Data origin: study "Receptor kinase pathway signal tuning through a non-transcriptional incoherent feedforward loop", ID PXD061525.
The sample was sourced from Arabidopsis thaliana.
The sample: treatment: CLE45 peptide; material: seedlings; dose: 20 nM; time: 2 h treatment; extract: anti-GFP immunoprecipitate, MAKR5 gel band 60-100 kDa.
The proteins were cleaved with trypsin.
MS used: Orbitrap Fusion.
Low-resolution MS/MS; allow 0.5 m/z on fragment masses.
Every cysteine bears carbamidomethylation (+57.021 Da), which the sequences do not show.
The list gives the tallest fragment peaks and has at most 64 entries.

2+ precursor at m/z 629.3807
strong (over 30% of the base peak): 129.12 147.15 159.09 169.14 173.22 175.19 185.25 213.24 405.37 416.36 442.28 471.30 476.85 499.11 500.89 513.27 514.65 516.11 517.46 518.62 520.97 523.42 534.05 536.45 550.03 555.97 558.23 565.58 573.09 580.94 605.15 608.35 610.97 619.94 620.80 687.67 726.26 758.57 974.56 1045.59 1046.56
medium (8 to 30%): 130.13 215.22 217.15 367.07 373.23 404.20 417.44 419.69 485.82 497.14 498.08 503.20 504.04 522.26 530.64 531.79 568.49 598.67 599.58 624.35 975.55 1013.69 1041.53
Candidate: VIASEALSAIRK
Chance of being right: 98%
Modified residues: none
Calculated monoisotopic mass: 1256.7452 Da
Precursor mass error: +1.3 ppm
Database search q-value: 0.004
From protein: Translation factor GUF1 homolog, chloroplastic (At5g08650, Q9FNM5)
Position in protein: 618-629
Residues whose order the peaks leave open: V1-I2, S4-E5, L7-A9, I10-R11
What each peak is: a2 (185.25), b2 (213.24), y10 (1045.59), y7 (758.57), y1-H2O (129.12), y10 isotope (1046.56), y3 (416.36), y9 (974.56), y6 (687.67), y1 (147.15), y10^2 (523.42), y9 isotope (975.55)